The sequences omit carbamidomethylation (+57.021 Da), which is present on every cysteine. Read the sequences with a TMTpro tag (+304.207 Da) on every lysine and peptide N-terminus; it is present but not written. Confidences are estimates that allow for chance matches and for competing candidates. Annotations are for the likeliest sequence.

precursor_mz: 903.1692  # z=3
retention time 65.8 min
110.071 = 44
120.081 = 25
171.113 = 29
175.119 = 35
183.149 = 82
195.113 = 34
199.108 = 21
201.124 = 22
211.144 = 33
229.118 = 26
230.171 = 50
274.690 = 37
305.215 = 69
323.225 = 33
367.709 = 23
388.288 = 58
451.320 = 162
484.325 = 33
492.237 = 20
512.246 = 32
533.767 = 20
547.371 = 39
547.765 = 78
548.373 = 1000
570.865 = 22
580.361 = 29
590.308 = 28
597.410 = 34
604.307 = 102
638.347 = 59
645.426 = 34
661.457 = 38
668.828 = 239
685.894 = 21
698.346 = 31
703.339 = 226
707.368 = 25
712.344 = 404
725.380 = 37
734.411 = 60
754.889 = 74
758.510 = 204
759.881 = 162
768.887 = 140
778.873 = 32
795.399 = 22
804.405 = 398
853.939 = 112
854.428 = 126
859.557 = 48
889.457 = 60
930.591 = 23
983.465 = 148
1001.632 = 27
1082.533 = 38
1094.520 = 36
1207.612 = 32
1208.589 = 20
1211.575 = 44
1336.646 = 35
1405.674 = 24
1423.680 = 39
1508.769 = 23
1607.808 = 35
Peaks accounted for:
548.373	y2
712.344	b10++
804.405	b12++
668.828	b9++
703.339	b10-H2O++
758.510	y4
451.320	y1
759.881	b11-H2O++
768.887	b11++
853.939	b13++
604.307	b8++
183.149	internal PI-CO
547.765	b7++
305.215	tag ion
734.411	b4
889.457	b14++
859.557	y5
1423.680	b10
661.457	y3
274.690	y2++
1094.520	b7
1336.646	b9
1607.808	b12
211.144	internal PI
512.246	b6++
1207.612	b8
171.113	internal AV
1001.632	y7
1405.674	b10-H2O
367.709	b4++
930.591	y6
795.399	b12-H2O++
201.124	internal SI
199.108	internal TP
Peptide call: RGTDECAIESIAVAATPIPK
Posterior probability: 0.99
Also possible: none
Formula: C105[13C]14H201N27[15N]4O37S; Calculated monoisotopic mass: 2706.4871 Da; Precursor error: -0.5 ppm; Cleavages seen: 15 of 19; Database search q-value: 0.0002; Species: Homo sapiens; Residues the ladder does not order: R1-D4, E5-C6

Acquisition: Organism of origin: Homo sapiens. Sample details: strain: HEC-50B; material: cells; time: 12 days culture; extract: phosphopeptides (Fe-NTA enrichment); mixed conditions: wild type and MAPK14 knockout, 2D monolayer and 3D spheroid; fraction: 4. Protease for the digest: trypsin. Spectra from Orbitrap Exploris 480, fragmentation method HCD.